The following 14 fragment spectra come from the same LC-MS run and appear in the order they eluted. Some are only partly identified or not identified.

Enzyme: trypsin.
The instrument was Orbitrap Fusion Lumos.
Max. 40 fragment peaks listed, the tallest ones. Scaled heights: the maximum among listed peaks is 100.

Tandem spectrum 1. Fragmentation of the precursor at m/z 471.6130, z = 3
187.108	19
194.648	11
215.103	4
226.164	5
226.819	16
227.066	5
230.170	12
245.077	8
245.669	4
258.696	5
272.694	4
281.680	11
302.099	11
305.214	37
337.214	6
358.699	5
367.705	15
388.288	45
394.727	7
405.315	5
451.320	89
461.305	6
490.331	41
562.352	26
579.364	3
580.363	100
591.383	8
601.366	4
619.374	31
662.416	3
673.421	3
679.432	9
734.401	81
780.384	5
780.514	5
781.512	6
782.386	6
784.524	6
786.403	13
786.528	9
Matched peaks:
- y(1) +K[TMTpro], 451.320
- y(1)++, 226.164
- y(2) +E, 580.363
- y(3) +V, 679.432
- b(2) +K[TMTpro]G, 490.331
- b(2)++, 245.669
- b(3) +E, 619.374
- b(4) +D, 734.401
- b(4)++, 367.705
- y(2)-H2O, 562.352
- y(2)-H2O++, 281.680
- b(3)-H2O, 601.366
- b(4)-H2O++, 358.699
- a(1), 405.315
- a(3), 591.383
- internal-DV-CO, 187.108
- internal-DV, 215.103
- internal-ED-H2O, 227.066
- internal-ED, 245.077
- internal-GED, 302.099
- tag ion, 305.214
Assignment: K[TMTpro]GEDVEK[TMTpro] [0.75]
Observed mass: 1411.817 Da

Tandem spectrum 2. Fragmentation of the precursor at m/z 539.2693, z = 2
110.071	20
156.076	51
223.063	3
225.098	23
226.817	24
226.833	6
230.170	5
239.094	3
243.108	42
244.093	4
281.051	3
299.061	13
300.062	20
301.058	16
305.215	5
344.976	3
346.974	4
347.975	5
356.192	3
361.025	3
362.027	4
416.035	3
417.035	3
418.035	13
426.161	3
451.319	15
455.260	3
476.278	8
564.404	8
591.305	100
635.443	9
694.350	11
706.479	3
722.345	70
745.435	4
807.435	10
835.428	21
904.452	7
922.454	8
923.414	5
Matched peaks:
- y(1) +H, 156.076
- y(2) +S, 243.108
- y(3) +I, 356.192
- b(2) +[TMTpro]-GN, 476.278
- b(3) +D, 591.305
- b(4) +M, 722.345
- b(5) +I, 835.428
- b(6) +S, 922.454
- y(2)-H2O, 225.098
- b(6)-H2O, 904.452
- a(4), 694.350
- a(5), 807.435
- imm(H), 110.071
- tag ion, 305.215
Assignment: [TMTpro]-GNDMISH [0.95]
Elemental formula: C38[13C]7H73N11[15N]2O15S
Error: -0.5 ppm
Bonds covered: 5 of 6
Observed mass: 1076.524 Da
Specificity: one end was not made by the enzyme
Order not shown by the fragments: G1-N2

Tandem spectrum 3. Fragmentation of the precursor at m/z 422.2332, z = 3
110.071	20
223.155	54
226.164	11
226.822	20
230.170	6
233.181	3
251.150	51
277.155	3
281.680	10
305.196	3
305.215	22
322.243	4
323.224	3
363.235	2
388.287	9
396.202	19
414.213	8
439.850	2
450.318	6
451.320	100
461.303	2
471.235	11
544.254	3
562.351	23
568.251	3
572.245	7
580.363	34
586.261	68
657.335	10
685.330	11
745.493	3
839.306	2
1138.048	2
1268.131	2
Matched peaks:
- y(1) +K[TMTpro], 451.320
- y(1)++, 226.164
- y(2) +E, 580.363
- b(2) +HI, 251.150
- b(3) +Y, 414.213
- b(4) +G, 471.235
- b(5) +D, 586.261
- b(6) +V, 685.330
- y(2)-H2O, 562.351
- y(2)-H2O++, 281.680
- b(3)-H2O, 396.202
- b(5)-H2O, 568.251
- a(2), 223.155
- a(6), 657.335
- internal-IY, 277.155
- imm(H), 110.071
- tag ion, 305.215
Assignment: HIYGDVEK[TMTpro] [0.99]
Elemental formula: C51[13C]7H90N12[15N]2O17
Error: -0.5 ppm
Bonds covered: 6 of 7
Observed mass: 1263.678 Da
Order not shown by the fragments: H1-I2

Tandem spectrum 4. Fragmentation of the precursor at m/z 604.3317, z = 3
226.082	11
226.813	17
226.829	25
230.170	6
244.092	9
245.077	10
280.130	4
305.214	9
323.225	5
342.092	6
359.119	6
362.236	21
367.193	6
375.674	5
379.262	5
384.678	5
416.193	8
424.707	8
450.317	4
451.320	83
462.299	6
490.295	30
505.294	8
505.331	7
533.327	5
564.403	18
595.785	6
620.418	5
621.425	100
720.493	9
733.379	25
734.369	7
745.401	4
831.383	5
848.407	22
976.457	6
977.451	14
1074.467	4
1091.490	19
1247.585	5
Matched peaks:
- y(1) +K[TMTpro], 451.320
- y(2) +I, 564.403
- y(3) +G, 621.425
- y(4) +V, 720.493
- b(1) +[TMTpro]-G, 362.236
- b(2) +Q, 490.295
- b(4) +NE, 733.379
- b(5) +D, 848.407
- b(6) +Q[Deamidated], 977.451
- b(7) +N, 1091.490
- b(9) +VG, 1247.585
- b(5)-NH3, 831.383
- b(7)-NH3, 1074.467
- a(2), 462.299
- internal-NE-H2O, 226.082
- internal-NE, 244.092
- internal-ED, 245.077
- internal-NED, 359.119
- tag ion, 305.214
Assignment: [TMTpro]-GQNEDQ[Deamidated]NVGIK[TMTpro] [0.80] / [TMTpro]-GQNEDQN[Deamidated]VGIK[TMTpro] [0.20]
Positional isomers that this scan does not fully resolve.
Observed mass: 1809.973 Da

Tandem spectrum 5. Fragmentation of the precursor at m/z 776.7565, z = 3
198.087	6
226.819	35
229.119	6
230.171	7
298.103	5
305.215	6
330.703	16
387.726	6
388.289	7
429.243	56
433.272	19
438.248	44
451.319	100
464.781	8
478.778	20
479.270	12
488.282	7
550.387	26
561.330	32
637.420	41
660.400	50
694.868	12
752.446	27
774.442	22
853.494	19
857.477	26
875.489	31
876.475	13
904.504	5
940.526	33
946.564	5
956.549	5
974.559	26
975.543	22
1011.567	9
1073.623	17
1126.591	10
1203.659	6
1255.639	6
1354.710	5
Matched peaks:
- y(1) +K[TMTpro], 451.319
- y(2) +V, 550.387
- y(3) +S, 637.420
- y(4) +D, 752.446
- y(5) +T, 853.494
- y(6) +S, 940.526
- y(7) +A, 1011.567
- y(8) +N[Deamidated], 1126.591
- y(9) +E, 1255.639
- y(10) +V, 1354.710
- b(1) +[TMTpro]-Q, 433.272
- b(2) +Q, 561.330
- b(3) +V, 660.400
- b(4) +N, 774.442
- b(5) +T, 875.489
- b(6) +V, 974.559
- b(7) +V, 1073.623
- b(5)-H2O, 857.477
- b(6)-H2O, 956.549
- a(6), 946.564
- internal-VE, 229.119
- tag ion, 305.215
Assignment: [TMTpro]-QQVNTVVEN[Deamidated]ASTDSVK[TMTpro] [0.95]
Elemental formula: C86[13C]14H168N22[15N]4O36
Error: +0.5 ppm
Bonds covered: 15 of 15
Observed mass: 2327.248 Da
Order not shown by the fragments: none

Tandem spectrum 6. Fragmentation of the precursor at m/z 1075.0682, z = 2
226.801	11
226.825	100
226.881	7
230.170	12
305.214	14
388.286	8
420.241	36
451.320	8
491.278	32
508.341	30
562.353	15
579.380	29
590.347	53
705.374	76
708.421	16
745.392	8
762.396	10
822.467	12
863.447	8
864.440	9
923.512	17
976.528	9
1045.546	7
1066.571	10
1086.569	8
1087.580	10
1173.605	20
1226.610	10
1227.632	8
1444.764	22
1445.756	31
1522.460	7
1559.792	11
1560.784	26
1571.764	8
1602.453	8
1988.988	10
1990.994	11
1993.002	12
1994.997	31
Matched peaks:
- y(1) +K[TMTpro], 451.320
- y(2) +G, 508.341
- y(3) +A, 579.380
- y(4) +E, 708.421
- y(5) +N, 822.467
- y(6) +T, 923.512
- y(7) +Y, 1086.569
- y(8) +S, 1173.605
- y(11) +GTI, 1444.764
- y(12) +N[Deamidated], 1559.792
- b(1) +[TMTpro]-D, 420.241
- b(2) +A, 491.278
- b(3) +V, 590.347
- b(4) +N[Deamidated], 705.374
- b(5) +G, 762.396
- b(6) +T, 863.447
- b(7) +I, 976.528
- b(9) +SY, 1226.610
- b(8)-H2O, 1045.546
- a(3), 562.353
- tag ion, 305.214
- y(7) 13C, 1087.580
- y(11) 13C, 1445.756
Assignment: [TMTpro]-DAVN[Deamidated]GTISYTNEAGK[TMTpro] [0.99]
Elemental formula: C80[13C]14H151N19[15N]4O33
Error: +1.1 ppm
Bonds covered: 14 of 14
Observed mass: 2148.122 Da
Order not shown by the fragments: none

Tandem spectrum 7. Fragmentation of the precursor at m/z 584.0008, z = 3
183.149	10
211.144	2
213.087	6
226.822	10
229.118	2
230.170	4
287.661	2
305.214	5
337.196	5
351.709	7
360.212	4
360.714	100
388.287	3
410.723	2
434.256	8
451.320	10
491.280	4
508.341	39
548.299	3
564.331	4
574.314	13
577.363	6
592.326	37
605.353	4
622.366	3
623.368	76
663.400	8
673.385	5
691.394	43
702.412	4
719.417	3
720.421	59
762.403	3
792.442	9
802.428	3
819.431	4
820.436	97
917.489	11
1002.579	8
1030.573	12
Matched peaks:
- y(1) +K[TMTpro], 451.320
- y(2) +G, 508.341
- y(3) +N[Deamidated], 623.368
- y(4) +P, 720.421
- y(4)++, 360.714
- b(1) +[TMTpro]-E, 434.256
- b(2) +G, 491.280
- b(3) +T, 592.326
- b(4) +V, 691.394
- b(5) +E, 820.436
- b(6) +P, 917.489
- b(7) +L, 1030.573
- y(3)-H2O, 605.353
- y(4)-H2O, 702.412
- b(3)-H2O, 574.314
- b(4)-H2O, 673.385
- b(5)-H2O, 802.428
- a(3), 564.331
- a(4), 663.400
- a(5), 792.442
- a(7), 1002.579
- internal-PL-CO, 183.149
- internal-PL, 211.144
- internal-PN[Deamidated], 213.087
- internal-VE, 229.118
- tag ion, 305.214
Assignment: [TMTpro]-EGTVEPLPN[Deamidated]GK[TMTpro] [0.99]
Elemental formula: C65[13C]14H130N14[15N]4O25
Error: +0.0 ppm
Bonds covered: 10 of 10
Observed mass: 1748.981 Da
Order not shown by the fragments: none

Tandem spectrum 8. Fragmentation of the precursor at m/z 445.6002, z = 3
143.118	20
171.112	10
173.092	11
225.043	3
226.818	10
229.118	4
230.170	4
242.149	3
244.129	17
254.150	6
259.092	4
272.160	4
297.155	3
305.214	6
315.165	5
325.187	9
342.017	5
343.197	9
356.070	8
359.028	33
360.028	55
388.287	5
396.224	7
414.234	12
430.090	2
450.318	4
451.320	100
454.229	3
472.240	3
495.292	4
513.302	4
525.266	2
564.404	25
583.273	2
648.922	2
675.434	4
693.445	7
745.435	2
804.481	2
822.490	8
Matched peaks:
- y(1) +K[TMTpro], 451.320
- y(2) +L, 564.404
- y(3) +E, 693.445
- y(4) +E, 822.490
- b(2) +AV, 171.112
- b(3) +T, 272.160
- b(4) +A, 343.197
- b(5) +A, 414.234
- b(6) +V, 513.302
- y(3)-H2O, 675.434
- y(4)-H2O, 804.481
- b(3)-H2O, 254.150
- b(4)-H2O, 325.187
- b(5)-H2O, 396.224
- b(6)-H2O, 495.292
- a(2), 143.118
- internal-TA, 173.092
- internal-VE, 229.118
- internal-AAV, 242.149
- internal-TAA, 244.129
- internal-EE, 259.092
- tag ion, 305.214
Assignment: AVTAAVEELK[TMTpro] [0.99]
Elemental formula: C53[13C]7H104N12[15N]2O19
Error: +0.7 ppm
Bonds covered: 8 of 9
Observed mass: 1333.779 Da
Order not shown by the fragments: A1-V2

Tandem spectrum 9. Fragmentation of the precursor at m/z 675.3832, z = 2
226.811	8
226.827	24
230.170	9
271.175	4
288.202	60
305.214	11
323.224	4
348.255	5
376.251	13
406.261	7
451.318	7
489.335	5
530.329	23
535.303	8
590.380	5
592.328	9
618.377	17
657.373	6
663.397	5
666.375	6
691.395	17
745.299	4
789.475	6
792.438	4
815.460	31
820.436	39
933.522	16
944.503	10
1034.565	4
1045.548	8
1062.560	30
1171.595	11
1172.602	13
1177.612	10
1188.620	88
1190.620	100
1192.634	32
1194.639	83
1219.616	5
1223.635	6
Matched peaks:
- y(2) +IR, 288.202
- y(4) +LE, 530.329
- y(7) +GVE, 815.460
- y(8) +Q[Deamidated], 944.503
- b(1) +[TMTpro]-T, 406.261
- b(2) +Q[Deamidated], 535.303
- b(3) +G, 592.328
- b(4) +V, 691.395
- b(5) +E, 820.436
- b(6) +L, 933.522
- b(7) +E, 1062.560
- y(2)-NH3, 271.175
- a(4), 663.397
- a(5), 792.438
- a(7), 1034.565
- precursor-H2O++, 666.375
- tag ion, 305.214
Assignment: [TMTpro]-TQ[Deamidated]GVELEIR [0.99]
Elemental formula: C52[13C]7H101N13[15N]2O20
Error: -0.3 ppm
Bonds covered: 7 of 8
Observed mass: 1348.752 Da
Order not shown by the fragments: I8-R9

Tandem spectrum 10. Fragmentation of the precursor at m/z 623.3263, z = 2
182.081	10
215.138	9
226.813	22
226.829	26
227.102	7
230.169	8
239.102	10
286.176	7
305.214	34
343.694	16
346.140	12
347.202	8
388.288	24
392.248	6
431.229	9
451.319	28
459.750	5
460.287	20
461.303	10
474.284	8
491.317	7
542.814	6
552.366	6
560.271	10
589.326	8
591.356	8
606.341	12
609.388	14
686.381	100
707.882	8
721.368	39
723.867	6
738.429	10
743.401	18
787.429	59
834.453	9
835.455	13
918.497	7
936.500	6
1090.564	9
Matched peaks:
- y(1) +Y, 182.081
- y(2) +G, 239.102
- b(1) +[TMTpro]-S, 392.248
- b(2) +V, 491.317
- b(3) +D, 606.341
- b(4) +D, 721.368
- b(5) +L, 834.453
- tag ion, 305.214
- b(5) 13C, 835.455
Assignment: [TMTpro]-SVDDLTAGY with an M+1 precursor [0.85]
Elemental formula: C48[13C]7H86N10[15N]2O20
Bonds covered: 7 of 8
Observed mass: 1244.638 Da (M+1 peak)
Order not shown by the fragments: T6-A7

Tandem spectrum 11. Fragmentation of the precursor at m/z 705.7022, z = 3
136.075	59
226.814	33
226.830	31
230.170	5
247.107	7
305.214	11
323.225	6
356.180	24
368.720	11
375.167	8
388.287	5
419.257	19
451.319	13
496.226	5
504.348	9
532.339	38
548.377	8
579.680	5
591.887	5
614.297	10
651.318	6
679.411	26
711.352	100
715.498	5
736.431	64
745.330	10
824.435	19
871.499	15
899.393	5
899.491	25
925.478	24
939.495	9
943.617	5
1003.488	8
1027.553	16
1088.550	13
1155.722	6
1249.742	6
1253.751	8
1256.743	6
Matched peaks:
- y(5), 614.297
- y(6) +P, 711.352
- y(6)++, 356.180
- y(7) +I, 824.435
- y(8) +T, 925.478
- y(9) +Y, 1088.550
- b(1) +[TMTpro]-N, 419.257
- b(2) +I, 532.339
- b(3) +F, 679.411
- b(4) +G, 736.431
- b(5) +Y, 899.491
- b(6) +Q, 1027.553
- y(4)-NH3, 496.226
- a(2), 504.348
- a(5), 871.499
- imm(Y), 136.075
- tag ion, 305.214
Assignment: [TMTpro]-NIFGYQYTIPTH[Oxidation]QGR [0.70]
Observed mass: 2114.085 Da

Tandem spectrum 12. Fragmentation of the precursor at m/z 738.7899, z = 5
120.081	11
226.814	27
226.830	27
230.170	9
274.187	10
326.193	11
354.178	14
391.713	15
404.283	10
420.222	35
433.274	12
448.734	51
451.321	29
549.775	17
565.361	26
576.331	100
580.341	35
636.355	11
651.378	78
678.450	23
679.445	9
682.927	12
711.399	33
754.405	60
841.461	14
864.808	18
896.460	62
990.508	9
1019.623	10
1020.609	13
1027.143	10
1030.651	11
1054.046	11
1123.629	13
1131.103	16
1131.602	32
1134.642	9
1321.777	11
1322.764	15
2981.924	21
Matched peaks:
- y(1) +K[TMTpro], 451.321
- y(2) +N, 565.361
- y(3) +L, 678.450
- y(6) +NQV, 1019.623
- y(7) +N[Deamidated], 1134.642
- y(8)++ +H, 636.355
- y(14)++, 1131.103
- y(14)+++, 754.405
- y(17)+++ +AFI, 864.808
- b(2) +[TMTpro]-GA, 433.274
- b(3) +F, 580.341
- b(4) +A, 651.378
- b(7) +MGG, 896.460
- internal-PSK[TMTpro]DEE, 990.508
- imm(F), 120.081
- y(14)++ 13C, 1131.602
Assignment: [TMTpro]-GAFAMGGMAAFIPSK[TMTpro]DEEHN[Deamidated]NQVLNK[TMTpro] [0.40] / [TMTpro]-GAFAMGGMAAFIPSK[TMTpro]DEEHNN[Deamidated]QVLNK[TMTpro] [0.30] / [TMTpro]-GAFAMGGMAAFIPSK[TMTpro]DEEHNNQ[Deamidated]VLNK[TMTpro] [0.15]
Positional isomers that this scan does not fully resolve.
Observed mass: 3688.913 Da

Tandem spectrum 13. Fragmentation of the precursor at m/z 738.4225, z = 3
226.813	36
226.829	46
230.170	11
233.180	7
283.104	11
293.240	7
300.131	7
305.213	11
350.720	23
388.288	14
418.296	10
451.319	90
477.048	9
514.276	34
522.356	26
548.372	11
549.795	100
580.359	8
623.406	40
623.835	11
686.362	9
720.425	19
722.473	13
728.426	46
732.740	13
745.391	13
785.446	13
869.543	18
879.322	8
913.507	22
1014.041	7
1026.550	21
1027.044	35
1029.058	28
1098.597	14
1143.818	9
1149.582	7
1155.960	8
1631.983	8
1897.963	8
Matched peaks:
- y(1) +K[TMTpro], 451.319
- y(2) +A, 522.356
- y(3) +T, 623.406
- y(4) +V, 722.473
- y(5) +F, 869.543
- b(5), 728.426
- b(6) +G, 785.446
- b(7) +Q, 913.507
- b(9) +NA, 1098.597
- precursor-NH3+++, 732.740
- internal-GQN, 300.131
- tag ion, 305.213
Assignment: [TMTpro]-VGN[Ammonia-loss]GIGQNAFVFVTAK[TMTpro] [0.70]
Observed mass: 2212.246 Da

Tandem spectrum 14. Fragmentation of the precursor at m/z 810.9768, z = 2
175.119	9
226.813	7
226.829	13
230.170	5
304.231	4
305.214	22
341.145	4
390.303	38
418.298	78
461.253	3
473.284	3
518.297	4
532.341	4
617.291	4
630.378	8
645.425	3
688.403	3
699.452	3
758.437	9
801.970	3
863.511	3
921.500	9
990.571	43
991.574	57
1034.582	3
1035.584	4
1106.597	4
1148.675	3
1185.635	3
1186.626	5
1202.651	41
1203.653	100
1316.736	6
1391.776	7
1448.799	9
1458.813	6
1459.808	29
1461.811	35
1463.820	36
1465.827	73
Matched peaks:
- y(1) +R, 175.119
- y(4) +NLA, 473.284
- y(6) +LL, 699.452
- y(9) +GAY, 990.571
- y(11) +PD, 1202.651
- b(1) +[TMTpro]-L, 418.298
- b(3) +PD, 630.378
- b(5) +GA, 758.437
- b(6) +Y, 921.500
- b(7) +L, 1034.582
- y(11)-NH3, 1185.635
- a(1), 390.303
- internal-PDGA, 341.145
- internal-PDGAYL, 617.291
- tag ion, 305.214
- y(9) 13C, 991.574
- b(7) 13C, 1035.584
- y(11) 13C, 1203.653
Assignment: [TMTpro]-LPDGAYLLNLAR with an M+1 precursor [0.99]
Elemental formula: C68[13C]7H123N17[15N]2O20
Bonds covered: 7 of 11
Observed mass: 1619.939 Da (M+1 peak)
Order not shown by the fragments: P2-D3, G4-A5, N9-A11